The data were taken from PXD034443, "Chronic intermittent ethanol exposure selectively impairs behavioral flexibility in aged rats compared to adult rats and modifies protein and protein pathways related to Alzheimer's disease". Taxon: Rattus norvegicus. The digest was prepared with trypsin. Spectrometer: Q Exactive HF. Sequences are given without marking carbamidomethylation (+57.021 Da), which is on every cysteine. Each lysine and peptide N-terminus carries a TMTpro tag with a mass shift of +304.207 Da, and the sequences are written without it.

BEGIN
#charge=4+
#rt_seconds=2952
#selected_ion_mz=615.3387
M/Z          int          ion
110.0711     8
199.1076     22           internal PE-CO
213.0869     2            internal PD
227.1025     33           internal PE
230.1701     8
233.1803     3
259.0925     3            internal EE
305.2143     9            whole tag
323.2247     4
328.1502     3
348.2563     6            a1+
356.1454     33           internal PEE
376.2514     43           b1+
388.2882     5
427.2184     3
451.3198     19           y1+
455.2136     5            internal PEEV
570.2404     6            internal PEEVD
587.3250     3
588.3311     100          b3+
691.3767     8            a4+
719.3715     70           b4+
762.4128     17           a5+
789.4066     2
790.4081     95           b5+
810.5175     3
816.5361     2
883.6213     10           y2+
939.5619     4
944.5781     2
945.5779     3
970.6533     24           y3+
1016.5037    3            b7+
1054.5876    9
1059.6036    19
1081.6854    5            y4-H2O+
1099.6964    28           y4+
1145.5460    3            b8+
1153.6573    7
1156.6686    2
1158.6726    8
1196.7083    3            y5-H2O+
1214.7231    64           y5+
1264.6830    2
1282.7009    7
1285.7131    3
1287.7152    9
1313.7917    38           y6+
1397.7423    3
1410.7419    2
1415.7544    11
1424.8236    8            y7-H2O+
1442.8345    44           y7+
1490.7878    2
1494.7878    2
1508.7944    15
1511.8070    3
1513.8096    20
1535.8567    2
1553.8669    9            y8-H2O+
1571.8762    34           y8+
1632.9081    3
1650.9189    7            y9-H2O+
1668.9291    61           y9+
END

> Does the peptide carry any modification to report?
None to report.

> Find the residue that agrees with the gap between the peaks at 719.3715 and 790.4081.
The gap is 71.0366, which matches alanine (A), residue mass 71.0371.

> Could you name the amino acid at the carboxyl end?
Lysine [K].

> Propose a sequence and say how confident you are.
APDMAPEEVDESKK (confident)

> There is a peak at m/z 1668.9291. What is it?
Ion y9+ is the peak at m/z 1668.9291: the last 9 residues (PEEVDESKK), charge 1+.

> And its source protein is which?
Neurabin-2 (Ppp1r9b, O35274), residues 371 to 384 (not unique: other genes encoding it, 1).